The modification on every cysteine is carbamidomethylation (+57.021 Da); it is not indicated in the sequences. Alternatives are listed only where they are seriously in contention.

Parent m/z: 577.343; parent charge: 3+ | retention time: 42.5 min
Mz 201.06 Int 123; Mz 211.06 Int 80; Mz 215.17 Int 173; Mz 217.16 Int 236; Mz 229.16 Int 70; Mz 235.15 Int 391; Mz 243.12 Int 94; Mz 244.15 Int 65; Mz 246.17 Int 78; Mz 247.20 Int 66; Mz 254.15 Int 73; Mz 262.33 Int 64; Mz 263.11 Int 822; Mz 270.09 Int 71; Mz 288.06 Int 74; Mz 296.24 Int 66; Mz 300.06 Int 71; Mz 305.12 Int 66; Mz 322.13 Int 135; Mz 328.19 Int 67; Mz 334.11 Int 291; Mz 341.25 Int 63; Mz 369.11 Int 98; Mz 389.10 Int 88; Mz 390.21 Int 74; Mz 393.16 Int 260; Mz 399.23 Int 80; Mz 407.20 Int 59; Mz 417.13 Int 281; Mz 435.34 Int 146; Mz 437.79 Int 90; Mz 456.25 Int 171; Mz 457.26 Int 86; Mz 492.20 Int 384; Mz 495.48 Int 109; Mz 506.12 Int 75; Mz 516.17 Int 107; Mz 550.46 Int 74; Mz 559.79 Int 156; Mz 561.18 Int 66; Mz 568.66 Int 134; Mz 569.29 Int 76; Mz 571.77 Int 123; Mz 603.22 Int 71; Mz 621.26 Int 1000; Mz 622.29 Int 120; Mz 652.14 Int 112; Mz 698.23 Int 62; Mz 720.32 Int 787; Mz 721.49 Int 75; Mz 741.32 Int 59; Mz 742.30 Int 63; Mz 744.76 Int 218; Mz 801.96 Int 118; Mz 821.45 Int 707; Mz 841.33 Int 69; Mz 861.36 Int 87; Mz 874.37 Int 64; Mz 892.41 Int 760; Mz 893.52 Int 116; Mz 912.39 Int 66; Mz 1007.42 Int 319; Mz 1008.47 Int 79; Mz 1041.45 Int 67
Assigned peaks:
246.17  y2+
456.25  y4+
569.29  y5+
861.36  y7+
495.48  y8++
369.11  y9+++
652.14  y11++
744.76  y13++
801.96  y14++
741.32  b7+
435.34  b8++
341.25  y3-H2O+
296.24  b3-NH3+
Peptide call: KIADVVDKYEIPLVK, strong
Modified residues: none; Bond coverage: 9 of 14; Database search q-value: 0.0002; Protein: Nitrite reductase [NAD(P)H] (nasD, P42435); Organism: Bacillus subtilis; Observed mass: 1729.007 Da; Residues the ladder does not order: A3-D4, Y9-E10, P12-L13, V14-K15

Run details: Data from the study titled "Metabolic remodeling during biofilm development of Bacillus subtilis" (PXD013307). Biological source: Bacillus subtilis subsp. subtilis NCIB 3610 = ATCC 6051 = DSM 10. Conditions of this sample: strain: NCIB 3610; material: pellicle biofilm cells; time: 28 h. For digestion, trypsin was used. Fragmentation was carried out by HCD. Fragment masses are of low resolution, good to about 0.5 m/z.